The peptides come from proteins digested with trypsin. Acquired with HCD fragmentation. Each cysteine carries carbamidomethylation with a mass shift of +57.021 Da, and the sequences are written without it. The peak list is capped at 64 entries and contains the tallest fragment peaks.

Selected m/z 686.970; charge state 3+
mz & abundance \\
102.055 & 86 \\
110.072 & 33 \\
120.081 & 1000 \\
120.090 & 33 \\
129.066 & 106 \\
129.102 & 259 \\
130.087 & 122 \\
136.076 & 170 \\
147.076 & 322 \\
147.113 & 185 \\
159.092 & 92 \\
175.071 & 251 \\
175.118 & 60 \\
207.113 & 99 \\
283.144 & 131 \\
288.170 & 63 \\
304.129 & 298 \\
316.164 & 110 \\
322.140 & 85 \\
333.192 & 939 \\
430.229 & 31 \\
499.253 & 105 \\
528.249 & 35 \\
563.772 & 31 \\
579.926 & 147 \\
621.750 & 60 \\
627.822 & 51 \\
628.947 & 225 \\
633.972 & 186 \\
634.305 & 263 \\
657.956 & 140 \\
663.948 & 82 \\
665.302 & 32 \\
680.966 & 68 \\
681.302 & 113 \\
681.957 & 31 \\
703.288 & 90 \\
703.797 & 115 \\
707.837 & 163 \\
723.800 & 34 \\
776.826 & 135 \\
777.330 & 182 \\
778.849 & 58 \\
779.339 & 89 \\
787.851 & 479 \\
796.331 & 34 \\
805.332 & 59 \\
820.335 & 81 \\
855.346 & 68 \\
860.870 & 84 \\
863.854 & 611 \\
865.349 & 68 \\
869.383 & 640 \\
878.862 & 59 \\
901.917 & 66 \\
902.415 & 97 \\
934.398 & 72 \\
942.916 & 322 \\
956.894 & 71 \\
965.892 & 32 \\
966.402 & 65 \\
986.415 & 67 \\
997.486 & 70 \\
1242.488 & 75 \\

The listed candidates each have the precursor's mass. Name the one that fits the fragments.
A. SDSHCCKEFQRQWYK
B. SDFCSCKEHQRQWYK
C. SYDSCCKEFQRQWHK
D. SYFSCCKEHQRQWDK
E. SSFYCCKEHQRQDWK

The answer is E, SSFYCCKEHQRQDWK. b and y ion matches: 3 for A, 3 for B, 3 for C, 9 for D and 14 for E.

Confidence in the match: 99%
Interpreted peaks:
102.055 E immonium
110.072 H immonium
120.081 F immonium
129.102 y1-H2O
130.087 y1-NH3
136.076 Y immonium
147.076 a2
147.113 y1
159.092 W immonium
175.071 b2
304.129 b3-H2O
316.164 y2-NH3
322.140 b3
333.192 y2
499.253 y7^2+
528.249 int(QRQD)
563.772 y8^2+
579.926 y12^3+
627.822 y9^2+
628.947 y13^3+
657.956 y14^3+
680.966 prec-H2O^3+
681.302 prec-H2O^3+ isotope
707.837 y10^2+
778.849 y11-H2O^2+
779.339 y11-NH3^2+
787.851 y11^2+
855.346 b13-NH3^2+
860.870 y12-NH3^2+
863.854 b13^2+
869.383 y12^2+
934.398 y13-NH3^2+
942.916 y13^2+
956.894 b14^2+
997.486 y7